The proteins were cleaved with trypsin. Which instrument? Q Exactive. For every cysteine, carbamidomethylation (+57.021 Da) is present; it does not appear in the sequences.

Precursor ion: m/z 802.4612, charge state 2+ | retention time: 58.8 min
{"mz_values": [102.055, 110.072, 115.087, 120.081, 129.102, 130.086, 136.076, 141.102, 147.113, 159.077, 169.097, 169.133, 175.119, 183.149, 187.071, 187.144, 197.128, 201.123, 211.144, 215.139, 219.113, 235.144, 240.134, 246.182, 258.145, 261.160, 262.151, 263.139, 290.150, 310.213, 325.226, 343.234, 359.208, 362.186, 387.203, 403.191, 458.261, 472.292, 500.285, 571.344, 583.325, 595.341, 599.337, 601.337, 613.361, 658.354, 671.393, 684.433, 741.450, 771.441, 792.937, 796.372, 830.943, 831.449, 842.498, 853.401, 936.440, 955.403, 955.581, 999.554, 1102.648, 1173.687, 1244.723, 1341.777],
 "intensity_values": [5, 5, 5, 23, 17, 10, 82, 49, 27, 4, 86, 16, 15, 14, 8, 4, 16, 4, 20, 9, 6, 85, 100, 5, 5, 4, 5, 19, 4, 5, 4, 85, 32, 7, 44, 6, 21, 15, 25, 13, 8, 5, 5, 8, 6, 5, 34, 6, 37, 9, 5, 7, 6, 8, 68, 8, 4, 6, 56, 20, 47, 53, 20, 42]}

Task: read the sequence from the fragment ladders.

A neutral mass of 1602.908 Da follows from the precursor at m/z 802.4612 with charge 2+.

In the y series, reading runs from the C-terminus and begins at water plus a proton (19.018):
y1 147.113: +128.095 = K
y2 246.182: +99.069 = V
y3 343.234: +97.052 = P
y4 458.261: +115.027 = D
y5 571.344: +113.083 = L/I
y6 684.433: +113.089 = L/I
y7 741.450: +57.017 = G
y8 842.498: +101.048 = T
y9 955.581: +113.083 = L/I
y10 1102.648: +147.067 = F
y11 1173.687: +71.039 = A
y12 1244.723: +71.036 = A
y13 1341.777: +97.054 = P
MH+ minus the last y ion: 262.14 = tentatively V + Y, order unknown

Reading, N- to C-terminus: <262.14>PAAFLTGLLDPVK (unresolved stretches are given as masses). Leu and Ile weigh the same, so both are written L.

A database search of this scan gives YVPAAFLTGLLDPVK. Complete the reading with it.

The gap of 262.14 is YV, calculated 262.132.
The whole peptide comes to 1602.902 Da, against 1602.908 measured.

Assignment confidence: 99%
Peak identities:
* 147.11 = y1 +K
* 246.18 = y2 +V
* 343.23 = y3 +P
* 458.26 = y4 +D
* 571.34 = y5 +L
* 684.43 = y6 +L
* 741.45 = y7 +G
* 842.50 = y8 +T
* 955.58 = y9 +L
* 1102.65 = y10 +F
* 1173.69 = y11 +A
* 1244.72 = y12 +A
* 1341.78 = y13 +P
* 671.39 = y13²⁺
* 263.14 = b2 +YV
* 129.10 = y1-H2O
* 130.09 = y1-NH3
* 325.23 = y3-H2O
* 235.14 = a2
* 141.10 = int PA-CO
* 159.08 = int TG
* 169.10 = int PA
* 169.13 = int VP-CO
* 187.14 = int LT-CO
* 197.13 = int VP
* 215.14 = int LT
* 219.11 = int AF
* 240.13 = int PAA
* 261.16 = int FL
* 290.15 = int AAF
* 387.20 = int PAAF
* 500.29 = int PAAFL
* 601.34 = int PAAFLT
* 120.08 = imm. F
* 136.08 = imm. Y